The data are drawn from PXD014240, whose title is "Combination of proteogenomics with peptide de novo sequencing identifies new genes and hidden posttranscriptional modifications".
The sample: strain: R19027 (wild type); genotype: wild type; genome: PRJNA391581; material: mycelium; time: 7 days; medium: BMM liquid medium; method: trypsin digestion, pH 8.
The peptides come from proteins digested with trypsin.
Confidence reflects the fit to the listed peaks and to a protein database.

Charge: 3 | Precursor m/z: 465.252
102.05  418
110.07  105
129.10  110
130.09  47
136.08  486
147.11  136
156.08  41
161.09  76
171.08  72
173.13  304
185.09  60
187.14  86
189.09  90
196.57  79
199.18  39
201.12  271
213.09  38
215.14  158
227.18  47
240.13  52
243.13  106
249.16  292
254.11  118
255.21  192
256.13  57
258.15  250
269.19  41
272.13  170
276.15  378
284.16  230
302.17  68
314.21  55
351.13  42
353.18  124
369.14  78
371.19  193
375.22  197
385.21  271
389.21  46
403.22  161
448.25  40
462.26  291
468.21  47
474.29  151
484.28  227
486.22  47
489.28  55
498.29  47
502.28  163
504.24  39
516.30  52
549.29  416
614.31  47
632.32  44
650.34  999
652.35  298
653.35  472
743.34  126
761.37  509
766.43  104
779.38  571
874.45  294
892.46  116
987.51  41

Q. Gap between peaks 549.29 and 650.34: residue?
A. Here the gap is 101.05, a match for threonine (T) with its residue mass of 101.05.

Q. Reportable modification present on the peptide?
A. Modifications to report: none.

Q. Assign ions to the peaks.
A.
y1: 147.11
y2: 276.15
y3: 375.22
y4: 462.26
y5: 549.29
y6: 650.34
y7: 779.38
y8: 892.46
b2: 201.12
b4: 389.21
b5: 502.28
y1-H2O: 129.10
y1-NH3: 130.09
y2-H2O: 258.15
y6-H2O: 632.32
y7-H2O: 761.37
y8-H2O: 874.45
b4-H2O: 371.19
b5-H2O: 484.28
a2: 173.13
a5: 474.29
int TS-CO: 161.09
int TS-H2O: 171.08
int TL-CO: 187.14
int TS: 189.09
int LL-CO: 199.18
int TL: 215.14
int LL: 227.18
int LE: 243.13
int STL-H2O: 284.16
int STL: 302.17
int TSTL: 403.22

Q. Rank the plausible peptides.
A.
#1 VTSTLLETSSVEK | 0.98